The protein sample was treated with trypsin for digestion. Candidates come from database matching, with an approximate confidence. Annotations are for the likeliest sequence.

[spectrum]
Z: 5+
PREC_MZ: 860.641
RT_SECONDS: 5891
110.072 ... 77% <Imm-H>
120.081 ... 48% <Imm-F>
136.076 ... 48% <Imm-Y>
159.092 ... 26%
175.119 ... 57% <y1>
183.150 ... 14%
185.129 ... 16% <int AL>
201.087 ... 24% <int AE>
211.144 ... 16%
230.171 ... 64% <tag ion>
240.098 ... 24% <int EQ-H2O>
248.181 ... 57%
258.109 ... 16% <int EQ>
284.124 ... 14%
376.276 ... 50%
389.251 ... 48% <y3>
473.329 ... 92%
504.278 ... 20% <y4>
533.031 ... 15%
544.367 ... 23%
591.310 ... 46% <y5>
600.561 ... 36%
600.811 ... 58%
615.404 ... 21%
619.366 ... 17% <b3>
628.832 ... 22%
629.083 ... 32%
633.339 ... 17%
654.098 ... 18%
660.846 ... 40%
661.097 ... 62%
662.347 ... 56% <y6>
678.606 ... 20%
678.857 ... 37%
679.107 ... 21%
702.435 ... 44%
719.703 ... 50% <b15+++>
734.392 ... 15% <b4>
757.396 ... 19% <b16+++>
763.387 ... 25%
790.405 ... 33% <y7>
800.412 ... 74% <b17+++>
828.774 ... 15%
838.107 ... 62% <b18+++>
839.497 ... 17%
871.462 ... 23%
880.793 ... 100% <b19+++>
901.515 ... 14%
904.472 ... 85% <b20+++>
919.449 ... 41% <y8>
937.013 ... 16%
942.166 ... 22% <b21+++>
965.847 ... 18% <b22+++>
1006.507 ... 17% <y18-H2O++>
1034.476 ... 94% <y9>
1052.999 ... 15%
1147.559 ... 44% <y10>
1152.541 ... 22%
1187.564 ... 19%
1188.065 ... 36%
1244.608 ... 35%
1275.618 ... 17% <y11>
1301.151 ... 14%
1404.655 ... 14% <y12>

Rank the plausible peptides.
[TMT6plex]-FLEDRLEEYLRDNPHLELQALAEQLDEQASDTLR, probability 99%

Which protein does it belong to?
TIGR04376 family protein (Synpcc7942_1701, Q31MI8), residues 10 to 43.

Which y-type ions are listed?
y1, y3, y4, y5, y6, y7, y8, y9, y10, y11 and y12.